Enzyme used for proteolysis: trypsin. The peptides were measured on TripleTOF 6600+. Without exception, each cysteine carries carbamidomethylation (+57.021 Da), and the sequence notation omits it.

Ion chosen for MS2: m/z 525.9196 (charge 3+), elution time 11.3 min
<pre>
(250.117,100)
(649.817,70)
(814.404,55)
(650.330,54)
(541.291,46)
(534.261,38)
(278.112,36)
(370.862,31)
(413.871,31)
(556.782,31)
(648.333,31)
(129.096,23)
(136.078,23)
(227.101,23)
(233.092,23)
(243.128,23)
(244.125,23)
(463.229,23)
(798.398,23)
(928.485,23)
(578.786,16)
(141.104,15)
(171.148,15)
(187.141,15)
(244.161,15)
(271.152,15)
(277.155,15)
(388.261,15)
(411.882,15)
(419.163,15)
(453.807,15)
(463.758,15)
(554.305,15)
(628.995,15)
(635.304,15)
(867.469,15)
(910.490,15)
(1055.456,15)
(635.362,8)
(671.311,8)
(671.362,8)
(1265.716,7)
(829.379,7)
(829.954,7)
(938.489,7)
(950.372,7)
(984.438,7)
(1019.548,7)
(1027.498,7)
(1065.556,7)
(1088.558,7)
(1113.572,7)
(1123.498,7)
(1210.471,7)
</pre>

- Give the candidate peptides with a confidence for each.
  NYWADKQEPEAPK [high]

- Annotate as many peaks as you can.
  y2 244.161, y5 541.291, y5++ 271.152, y7 798.398, y8++ 463.758, y10++ 556.782, y11++ 649.817, b2 278.112, a2 250.117, imm. Y 136.078

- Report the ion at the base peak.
  You are looking at a2 at m/z 250.117, which corresponds to the first 2 residues (NY), charge 1+, minus CO.